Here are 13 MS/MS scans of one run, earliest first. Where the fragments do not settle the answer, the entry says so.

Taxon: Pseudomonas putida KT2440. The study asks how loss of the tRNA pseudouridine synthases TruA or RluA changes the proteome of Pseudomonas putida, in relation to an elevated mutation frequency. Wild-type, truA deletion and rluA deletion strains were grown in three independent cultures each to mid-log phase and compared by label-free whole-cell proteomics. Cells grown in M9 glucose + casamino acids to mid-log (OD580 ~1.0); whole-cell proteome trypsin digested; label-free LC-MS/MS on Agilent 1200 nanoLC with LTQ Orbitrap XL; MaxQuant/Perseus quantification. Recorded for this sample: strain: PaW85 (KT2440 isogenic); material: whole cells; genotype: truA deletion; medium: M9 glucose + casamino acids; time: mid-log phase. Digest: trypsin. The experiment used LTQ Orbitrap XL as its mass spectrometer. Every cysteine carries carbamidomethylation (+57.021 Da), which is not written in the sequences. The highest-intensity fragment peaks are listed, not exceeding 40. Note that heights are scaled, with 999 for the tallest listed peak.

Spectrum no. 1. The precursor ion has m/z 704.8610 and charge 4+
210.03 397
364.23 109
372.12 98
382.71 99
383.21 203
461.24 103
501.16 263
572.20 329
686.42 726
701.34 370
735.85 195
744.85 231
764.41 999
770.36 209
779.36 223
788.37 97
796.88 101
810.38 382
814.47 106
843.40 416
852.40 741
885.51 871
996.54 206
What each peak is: y6 686.42, y7 +Q 814.47, y8 +A 885.51, b3 +IIH 364.23, b12++ 701.34, b13++ +S 744.85, b14++ +S 788.37, b15++ +Q 852.40, y9-NH3 996.54, b13-H2O++ 735.85, b14-H2O++ 779.36, b15-H2O++ 843.40
Best candidate: IIHLEQQHEGSESSQVQAQGQLLQK as its M+1 isotope
Match confidence: 80%
Close rivals: IIHLEQQHEGSESSQVQ(+0.98)AQGQLLQK (5%)
The 1 Da shift has two readings: isotope or deamidation.

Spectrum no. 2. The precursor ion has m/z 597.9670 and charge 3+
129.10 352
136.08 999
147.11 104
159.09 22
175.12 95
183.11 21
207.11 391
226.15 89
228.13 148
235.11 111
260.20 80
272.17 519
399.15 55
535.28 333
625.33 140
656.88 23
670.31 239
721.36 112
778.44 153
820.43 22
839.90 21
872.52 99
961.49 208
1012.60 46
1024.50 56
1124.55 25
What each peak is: y1 +K 147.11, y5 535.28, y9 1024.50, y11++ +PK 625.33, y15++ 839.90, b2 +IN 228.13, b13++ 721.36, y1-H2O 129.10
Best candidate: INAEDPKN(+0.98)NFLPSFGK
Match confidence: 45%
Close rivals: INAEDPKNN(+0.98)FLPSFGK (40%)
The site of the modification is ambiguous.

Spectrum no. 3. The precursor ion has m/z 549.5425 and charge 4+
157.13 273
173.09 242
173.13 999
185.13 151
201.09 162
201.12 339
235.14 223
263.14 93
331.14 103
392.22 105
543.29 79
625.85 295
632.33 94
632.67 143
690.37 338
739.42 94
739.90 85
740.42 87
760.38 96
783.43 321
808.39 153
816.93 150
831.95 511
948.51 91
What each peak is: y11++ 625.85, y12++ +E 690.37, y13++ +V 739.90, y14++ +S 783.43, y15++ +P 831.95, b2 +SI 201.12, a2 173.13, int. IGC 331.14
Best candidate: SIIGCPSVEGVADRINHQIK as its M+2 isotope
Match confidence: 90%

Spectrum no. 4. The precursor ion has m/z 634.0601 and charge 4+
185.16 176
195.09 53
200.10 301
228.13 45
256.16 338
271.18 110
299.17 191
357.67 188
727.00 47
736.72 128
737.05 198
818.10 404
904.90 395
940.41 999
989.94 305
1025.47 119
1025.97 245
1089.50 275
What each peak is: y13++ 904.90, y14++ +A 940.41, y15++ +V 989.94, y16++ +A 1025.47, y18++ +GA 1089.50, b3 +AAI 256.16, int. GAA 200.10, int. VGA 228.13, int. VGAA 299.17, y16++ M+1 1025.97
Best candidate: AAIVGAAVAFEDREYFEETCRK as its M+1 isotope
Match confidence: 90%

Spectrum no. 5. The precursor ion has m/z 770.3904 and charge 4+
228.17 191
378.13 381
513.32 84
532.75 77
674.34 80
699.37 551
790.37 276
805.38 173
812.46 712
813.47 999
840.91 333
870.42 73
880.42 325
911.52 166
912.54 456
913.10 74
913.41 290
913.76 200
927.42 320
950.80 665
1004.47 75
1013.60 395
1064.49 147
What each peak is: y7 790.37, y8 +H 927.42, y9 +H 1064.49, y9++ 532.75, y12++ +AVI 674.34, y14++ +FD 805.38, y15++ +A 840.91, y24+++ 913.10, y25+++ +L 950.80, b2 +VK 228.17, b7 812.46, b12++ 699.37, b7 M+1 813.47
Best candidate: VKLVADWQKDDVAFDAVIHHGDSDQLR as its M+1 isotope
Match confidence: 55%
Close rivals: VKLVADWNKDEVAFDAVIHHGDSDQLR as its M+1 isotope (35%)
Another sequence also explains some of the peaks.

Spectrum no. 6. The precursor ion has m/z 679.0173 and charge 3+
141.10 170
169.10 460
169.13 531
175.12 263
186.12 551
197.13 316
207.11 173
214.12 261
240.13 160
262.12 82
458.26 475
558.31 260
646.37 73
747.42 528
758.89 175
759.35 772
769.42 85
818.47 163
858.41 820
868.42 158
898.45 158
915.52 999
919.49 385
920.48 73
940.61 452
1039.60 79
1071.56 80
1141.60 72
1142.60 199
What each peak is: y6 646.37, y7 +T 747.42, y8 +A 818.47, y9 +P 915.52, y9++ 458.26, b8 759.35, b9 +V 858.41, int. PA-CO 141.10, int. PA 169.10, int. FN 262.12
Best candidate: DGGCKAGLVFNPATSLDALK as its M+1 isotope
Match confidence: 90%

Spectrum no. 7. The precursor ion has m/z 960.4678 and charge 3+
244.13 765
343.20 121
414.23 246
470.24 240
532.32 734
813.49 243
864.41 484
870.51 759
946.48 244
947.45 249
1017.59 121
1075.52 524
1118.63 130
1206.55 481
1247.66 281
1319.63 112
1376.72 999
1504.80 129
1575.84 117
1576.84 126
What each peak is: y4 470.24, y8 946.48, y9 +E 1075.52, y10 +M 1206.55, y11 +L 1319.63, b8 947.45
Best candidate: KACVTINCPSLNAELMESELFGHTR as its M+2 isotope
Match confidence: 85%

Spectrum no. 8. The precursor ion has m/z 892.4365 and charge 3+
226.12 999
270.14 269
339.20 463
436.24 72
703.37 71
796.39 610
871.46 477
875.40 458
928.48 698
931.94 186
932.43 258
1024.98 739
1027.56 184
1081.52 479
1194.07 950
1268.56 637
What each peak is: y11 1268.56, y16++ 875.40, y17++ +I 931.94, y18++ +W 1024.98, y19++ +I 1081.52, y21++ +PQ 1194.07, y21+++ 796.39, b3-H2O 270.14, int. PQ 226.12, int. PQI 339.20, y17++ M+1 932.43
Best candidate: TSVPQIWIGSTHVGGCDDLYALER as its M+1 isotope
Match confidence: 90%

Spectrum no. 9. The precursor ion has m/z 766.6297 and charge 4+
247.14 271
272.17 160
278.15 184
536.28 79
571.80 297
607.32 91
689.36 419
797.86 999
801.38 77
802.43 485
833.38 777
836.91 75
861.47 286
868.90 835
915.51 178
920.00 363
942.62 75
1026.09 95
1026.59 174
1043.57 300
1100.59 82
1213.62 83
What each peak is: y2 +MK 278.15, y15++ 797.86, y16++ +A 833.38, y17++ +A 868.90, b13 1213.62, y16-CH4SO++ 801.38, int. VF 247.14
Best candidate: VAVFTQGPAAEAALAAGADRVGM(+15.99)DDLAAEMK as its M+1 isotope
Match confidence: 55%

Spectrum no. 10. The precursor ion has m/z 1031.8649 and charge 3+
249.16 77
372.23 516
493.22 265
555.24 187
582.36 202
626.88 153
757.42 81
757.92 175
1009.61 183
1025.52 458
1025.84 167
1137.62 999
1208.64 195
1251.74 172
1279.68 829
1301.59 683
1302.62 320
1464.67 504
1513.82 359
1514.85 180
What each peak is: y4 493.22, y12 1301.59, y13 +Y 1464.67, b10 1009.61, b12 +LE 1251.74, b14 +FD 1513.82, b14++ 757.42, b14++ M+1 757.92
Best candidate: RLGIIGINTALEFDIYGNVNSTHVCGTR as its M+3 isotope
Match confidence: 30%
Close rivals: RLGIIGINTALEFDLYGNVNSTHVCGTR as its M+3 isotope (30%)
Leucine and isoleucine cannot be told apart here.

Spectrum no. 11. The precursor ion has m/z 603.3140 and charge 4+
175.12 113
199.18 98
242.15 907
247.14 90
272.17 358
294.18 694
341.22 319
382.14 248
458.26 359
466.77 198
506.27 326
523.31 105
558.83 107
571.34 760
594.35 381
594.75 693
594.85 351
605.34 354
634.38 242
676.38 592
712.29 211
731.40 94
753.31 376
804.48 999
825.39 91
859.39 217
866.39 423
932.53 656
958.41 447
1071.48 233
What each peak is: y1 +R 175.12, y5 634.38, y7 +GL 804.48, y8 +Q 932.53, y8++ 466.77, y9++ +I 523.31, y10++ +A 558.83, y11++ +A 594.35, y8-NH3++ 458.26, b8-H2O 958.41, b9-H2O 1071.48
Best candidate: ETTNNRMELMAAIQGLMSLKR as its M+3 isotope
Match confidence: 70%
Close rivals: ETTNNRMELMAAIQGLM(+15.99)ALKR as its M+3 isotope (20%)
Another sequence also explains some of the peaks.

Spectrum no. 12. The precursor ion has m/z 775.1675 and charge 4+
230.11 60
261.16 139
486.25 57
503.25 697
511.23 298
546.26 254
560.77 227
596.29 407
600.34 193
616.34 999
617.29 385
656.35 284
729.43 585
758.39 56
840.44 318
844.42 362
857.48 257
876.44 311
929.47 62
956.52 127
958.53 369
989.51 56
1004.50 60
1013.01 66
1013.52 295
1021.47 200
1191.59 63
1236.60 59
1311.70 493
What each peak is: y2 +NK 261.16, y4 +NQ 503.25, y5 +L 616.34, y6 +L 729.43, y7 +Q 857.48, y8 +T 958.53, b5 486.25, b19++ 1013.01, b19-NH3++ 1004.50, int. TQ 230.11, b19++ M+1 1013.52
Best candidate: LGSIDLVDCLVTDRTPTPALTQLLNQNK as its M+2 isotope
Match confidence: 90%

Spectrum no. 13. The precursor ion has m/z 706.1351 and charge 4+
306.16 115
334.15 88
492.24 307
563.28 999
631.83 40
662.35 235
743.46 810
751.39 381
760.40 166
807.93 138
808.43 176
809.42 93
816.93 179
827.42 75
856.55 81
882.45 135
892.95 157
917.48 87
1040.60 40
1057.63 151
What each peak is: y7 743.46, y8 +L 856.55, y10 +SN 1057.63, b12++ 631.83, b15++ +VGT 760.40, b16++ +L 816.93, b17++ +M 882.45, y10-NH3 1040.60, b15-H2O++ 751.39, b16-H2O++ 807.93, b16-NH3++ 808.43
Best candidate: DLQEHGKLQGGVVGTLMSNLGLELALK as its M+1 isotope
Match confidence: 55%